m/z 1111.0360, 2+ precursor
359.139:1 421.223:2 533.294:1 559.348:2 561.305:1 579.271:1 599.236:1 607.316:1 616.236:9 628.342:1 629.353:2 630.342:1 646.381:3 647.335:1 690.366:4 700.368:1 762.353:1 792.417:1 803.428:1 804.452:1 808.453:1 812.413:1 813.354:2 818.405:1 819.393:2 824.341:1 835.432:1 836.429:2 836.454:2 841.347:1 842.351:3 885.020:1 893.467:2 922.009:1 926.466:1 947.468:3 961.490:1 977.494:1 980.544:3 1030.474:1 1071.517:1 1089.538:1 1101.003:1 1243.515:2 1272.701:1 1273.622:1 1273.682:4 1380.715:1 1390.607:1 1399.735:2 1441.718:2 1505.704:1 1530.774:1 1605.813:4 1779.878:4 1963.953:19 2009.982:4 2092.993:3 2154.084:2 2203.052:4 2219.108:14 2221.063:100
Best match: GAEPSC[Propionamide]PQGSWAFSVSLGELK
Probability correct: 0.90
Elemental formula: C98H149N25O32S
Monoisotopic mass: 2220.0521 Da
Backbone bonds with an ion: 7 of 20
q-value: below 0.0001
From protein: TBC1 domain family member 17 (TBC1D17, Q9HA65)
Position in protein: 107-127
Residues the ladder does not order: G1-A2, P4-S5, P7-Q8, G9-V15, L17-K21
Interpreted peaks: y_5 (559.348), b_6 (616.236), y_6-NH3 (629.353), y_6 (646.381), y_15^2 (803.428), a_8 (813.354), b_8 (841.347), y_13 (1380.715), y_15 (1605.813), y_16 (1779.878), y_18 (1963.953), y_19 (2092.993), precursor (2221.063)

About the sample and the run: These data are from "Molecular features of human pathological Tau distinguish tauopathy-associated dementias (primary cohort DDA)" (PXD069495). Taxonomy: Homo sapiens. Recorded for this sample: material: cerebral cortex; clinical group: Alzheimer disease; extract: sarkosyl-insoluble fraction. Cleavage enzyme: trypsin. The instrument used was timsTOF Pro.